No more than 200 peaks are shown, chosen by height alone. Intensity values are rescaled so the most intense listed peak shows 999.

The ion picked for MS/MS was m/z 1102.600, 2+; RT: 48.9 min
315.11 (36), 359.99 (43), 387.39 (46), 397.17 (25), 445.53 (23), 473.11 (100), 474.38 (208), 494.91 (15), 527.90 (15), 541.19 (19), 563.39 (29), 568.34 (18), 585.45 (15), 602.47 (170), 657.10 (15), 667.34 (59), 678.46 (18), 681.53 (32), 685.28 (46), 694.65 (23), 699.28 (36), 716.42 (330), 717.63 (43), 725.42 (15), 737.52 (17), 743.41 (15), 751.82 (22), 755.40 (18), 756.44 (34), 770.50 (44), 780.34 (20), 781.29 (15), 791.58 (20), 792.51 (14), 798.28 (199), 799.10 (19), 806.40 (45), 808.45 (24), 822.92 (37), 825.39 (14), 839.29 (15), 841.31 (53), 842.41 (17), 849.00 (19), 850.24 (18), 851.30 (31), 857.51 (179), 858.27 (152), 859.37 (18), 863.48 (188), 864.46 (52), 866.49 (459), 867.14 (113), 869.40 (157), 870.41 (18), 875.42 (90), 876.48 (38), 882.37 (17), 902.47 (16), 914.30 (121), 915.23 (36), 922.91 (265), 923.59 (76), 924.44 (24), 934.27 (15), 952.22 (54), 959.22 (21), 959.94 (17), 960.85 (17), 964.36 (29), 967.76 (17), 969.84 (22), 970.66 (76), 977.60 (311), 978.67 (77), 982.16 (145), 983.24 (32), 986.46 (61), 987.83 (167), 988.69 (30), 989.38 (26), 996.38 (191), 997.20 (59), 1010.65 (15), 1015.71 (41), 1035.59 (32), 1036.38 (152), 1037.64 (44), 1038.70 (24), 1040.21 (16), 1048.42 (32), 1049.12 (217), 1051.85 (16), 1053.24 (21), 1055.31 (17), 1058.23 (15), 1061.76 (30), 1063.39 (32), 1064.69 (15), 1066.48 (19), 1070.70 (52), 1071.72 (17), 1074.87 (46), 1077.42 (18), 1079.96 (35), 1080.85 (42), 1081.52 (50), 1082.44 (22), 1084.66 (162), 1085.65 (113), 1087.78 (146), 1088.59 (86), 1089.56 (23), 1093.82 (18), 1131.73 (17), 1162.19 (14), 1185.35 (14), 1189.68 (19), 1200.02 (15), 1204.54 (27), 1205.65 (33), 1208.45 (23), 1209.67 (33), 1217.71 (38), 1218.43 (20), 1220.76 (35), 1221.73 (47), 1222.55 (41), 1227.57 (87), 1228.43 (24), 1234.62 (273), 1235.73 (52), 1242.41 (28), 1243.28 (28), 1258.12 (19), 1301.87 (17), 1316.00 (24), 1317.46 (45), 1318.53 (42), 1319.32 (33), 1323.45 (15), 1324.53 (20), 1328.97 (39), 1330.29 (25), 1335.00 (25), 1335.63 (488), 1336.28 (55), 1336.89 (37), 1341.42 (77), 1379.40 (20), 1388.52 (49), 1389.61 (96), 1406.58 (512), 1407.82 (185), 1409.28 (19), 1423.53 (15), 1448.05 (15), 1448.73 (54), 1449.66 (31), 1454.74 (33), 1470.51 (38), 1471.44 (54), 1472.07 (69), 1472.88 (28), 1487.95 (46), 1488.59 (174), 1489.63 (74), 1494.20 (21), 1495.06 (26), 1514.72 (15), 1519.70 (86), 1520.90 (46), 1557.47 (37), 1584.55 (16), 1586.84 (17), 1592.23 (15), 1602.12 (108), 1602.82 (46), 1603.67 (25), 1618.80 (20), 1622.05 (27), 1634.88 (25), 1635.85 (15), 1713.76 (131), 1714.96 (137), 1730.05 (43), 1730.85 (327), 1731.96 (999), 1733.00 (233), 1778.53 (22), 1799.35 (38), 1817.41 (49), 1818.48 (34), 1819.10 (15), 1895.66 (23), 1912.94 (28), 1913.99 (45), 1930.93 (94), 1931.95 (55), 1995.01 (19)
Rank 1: VLFLPDIATEQNFNQSLVR, 0.90
Modified residues: none
Chemical formula: C100H158N26O30
Calculated mass: 2203.1637 Da
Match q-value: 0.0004
Protein: Penicillin-binding protein 1A (pbpF, A0A1F2PIV6)
Position in protein: 139-157
Taxon: Acetobacterium wieringae
Observed mass: 2203.185 Da
Residues the ladder does not order: V1-L2, E10-Q11, V18-R19
Peak annotations: 387.39 [y3] | 473.11 [b4] | 474.38 [y4] | 602.47 [y5] | 667.34 [b6-18] | 685.28 [b6] | 716.42 [y6] | 770.50 [a7] | 780.34 [b7-18] | 798.28 [b7] | 799.10 [b7 M+1] | 857.51 [y15-18^2] | 863.48 [y7] | 864.46 [y7 M+1] | 866.49 [y15^2] | 869.40 [b8] | 870.41 [b8 M+1] | 922.91 [y16^2] | 970.66 [b9] | 977.60 [y8] | 978.67 [y8 M+1] | 996.38 [y17^2] | 1081.52 [b10-18] | 1082.44 [b10-18 M+1] | 1209.67 [b11-18] | 1227.57 [b11] | 1228.43 [b11 M+1] | 1234.62 [y10] | 1235.73 [y10 M+1] | 1335.63 [y11] | 1389.61 [y12-17] | 1406.58 [y12] | 1488.59 [b13] | 1489.63 [b13 M+1] | 1519.70 [y13] | 1520.90 [y13 M+1] | 1602.82 [b14] | 1603.67 [b14 M+1] | 1634.88 [y14] | 1635.85 [y14 M+1] | 1713.76 [b15-17 or y15-18] | 1730.85 [b15] | 1731.96 [y15] | 1733.00 [y15 M+1] | 1912.94 [b17-18] | 1913.99 [b17-17] | 1930.93 [b17] | 1931.95 [b17 M+1]

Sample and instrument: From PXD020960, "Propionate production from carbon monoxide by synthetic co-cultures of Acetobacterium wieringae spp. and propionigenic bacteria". Species listed for the study: Acetobacterium wieringae and Anaerotignum neopropionicum DSM 3847. The sample: strain: Acetobacterium wieringae strain JM + Anaerotignum neopropionicum DSM 3847; material: cell pellet; treatment: carbon monoxide with 20 mM acetate; medium: basal medium with 1 mM formate, 0.1 g/L yeast extract, 20 mM acetate, CO/N2/CO2 (50:30:20) headspace; time: day 15; extract: SDS lysate, in-gel trypsin digest; fraction: gel slice 2. Protease used: trypsin. Mass spectrometer LTQ Orbitrap, fragmentation CID. Fragment masses are of low resolution, good to about 0.5 m/z.